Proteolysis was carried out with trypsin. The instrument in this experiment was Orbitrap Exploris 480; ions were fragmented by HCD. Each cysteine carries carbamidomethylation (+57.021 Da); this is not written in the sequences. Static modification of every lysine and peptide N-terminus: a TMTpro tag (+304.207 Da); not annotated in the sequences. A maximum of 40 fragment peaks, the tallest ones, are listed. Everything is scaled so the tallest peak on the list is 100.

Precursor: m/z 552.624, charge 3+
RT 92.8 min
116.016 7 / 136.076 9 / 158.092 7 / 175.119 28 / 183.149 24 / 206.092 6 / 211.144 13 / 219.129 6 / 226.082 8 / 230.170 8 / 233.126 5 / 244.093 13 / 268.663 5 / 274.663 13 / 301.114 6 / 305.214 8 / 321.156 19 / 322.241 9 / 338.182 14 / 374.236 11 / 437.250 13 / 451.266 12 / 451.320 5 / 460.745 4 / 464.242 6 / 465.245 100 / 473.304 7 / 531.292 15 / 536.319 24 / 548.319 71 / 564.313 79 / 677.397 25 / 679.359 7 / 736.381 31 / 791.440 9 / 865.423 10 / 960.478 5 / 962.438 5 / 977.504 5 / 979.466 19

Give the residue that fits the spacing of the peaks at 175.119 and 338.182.
With a residue mass of 163.063, tyrosine (Y) matches the gap of 163.063.

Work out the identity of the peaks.
m/z 175.119: y1
m/z 338.182: y2
m/z 451.266: y3
m/z 548.319: y4
m/z 274.663: y4^2+
m/z 679.359: y5
m/z 736.381: y6
m/z 865.423: y7
m/z 979.466: y8
m/z 465.245: b1
m/z 564.313: b2
m/z 677.397: b3
m/z 791.440: b4
m/z 977.504: b6
m/z 158.092: y1-NH3
m/z 321.156: y2-NH3
m/z 531.292: y4-NH3
m/z 962.438: y8-NH3
m/z 960.478: b6-NH3
m/z 437.250: a1
m/z 536.319: a2
m/z 183.149: int(PI-CO)
m/z 211.144: int(PI)
m/z 226.082: int(NE-H2O)
m/z 244.093: int(NE)
m/z 301.114: int(NEG)
m/z 136.076: Y immonium
m/z 305.214: tag ion

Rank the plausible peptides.
CVLNEGMPIYR
Confidence in the match: secure